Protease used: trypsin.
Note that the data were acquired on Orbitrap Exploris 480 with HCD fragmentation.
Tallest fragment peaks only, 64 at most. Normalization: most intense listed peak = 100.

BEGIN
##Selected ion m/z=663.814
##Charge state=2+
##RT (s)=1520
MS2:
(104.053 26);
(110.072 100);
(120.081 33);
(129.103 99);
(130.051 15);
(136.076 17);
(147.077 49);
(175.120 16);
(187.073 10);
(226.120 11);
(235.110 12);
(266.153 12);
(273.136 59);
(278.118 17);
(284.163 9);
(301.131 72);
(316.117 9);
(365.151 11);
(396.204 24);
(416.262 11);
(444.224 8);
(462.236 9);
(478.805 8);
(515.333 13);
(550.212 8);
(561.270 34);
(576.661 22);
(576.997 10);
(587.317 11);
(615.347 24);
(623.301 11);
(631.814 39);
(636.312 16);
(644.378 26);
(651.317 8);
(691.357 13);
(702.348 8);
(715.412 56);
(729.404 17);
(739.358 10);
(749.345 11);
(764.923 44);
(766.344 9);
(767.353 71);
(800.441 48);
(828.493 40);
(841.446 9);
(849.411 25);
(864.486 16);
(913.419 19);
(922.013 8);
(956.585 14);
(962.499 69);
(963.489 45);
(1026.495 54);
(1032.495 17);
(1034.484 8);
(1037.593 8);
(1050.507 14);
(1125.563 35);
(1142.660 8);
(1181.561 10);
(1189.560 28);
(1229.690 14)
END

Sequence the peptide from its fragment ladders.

The precursor sits at m/z 663.814 with charge 2+, so the neutral mass is 1325.613 Da.

Here is the y series, read from the C-terminus and starting from water plus a proton (19.018):
y1 175.120: +156.102 = R
y ion 651.317: +476.197 = a gap, not read here
y ion 766.344: +115.027 = D
y ion 913.419: +147.075 = F
y ion 1026.495: +113.076 = L/I
y ion 1189.560: +163.065 = Y
From the final y ion to the whole peptide (MH+): 137.06 = H

What the steps support is HYLFD[476.197]R; they leave the rest open. L stands for leucine or isoleucine, which have the same mass.

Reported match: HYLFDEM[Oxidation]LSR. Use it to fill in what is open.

476.197 Da is EM[Oxidation]LS, whose residues add up to 476.194.
The peptide's calculated mass is 1325.607 Da.

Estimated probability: 0.99
Fragment annotation:
175.12: y1
651.32: y5
766.34: y6
913.42: y7
1026.50: y8
1189.56: y9
301.13: b2
587.32: y5-CH4SO
702.35: y6-CH4SO
849.41: y7-CH4SO
962.50: y8-CH4SO
1125.56: y9-CH4SO
396.20: b3-H2O
273.14: a2
631.81: parent-CH4SO++
104.05: M immonium
110.07: H immonium
120.08: F immonium
136.08: Y immonium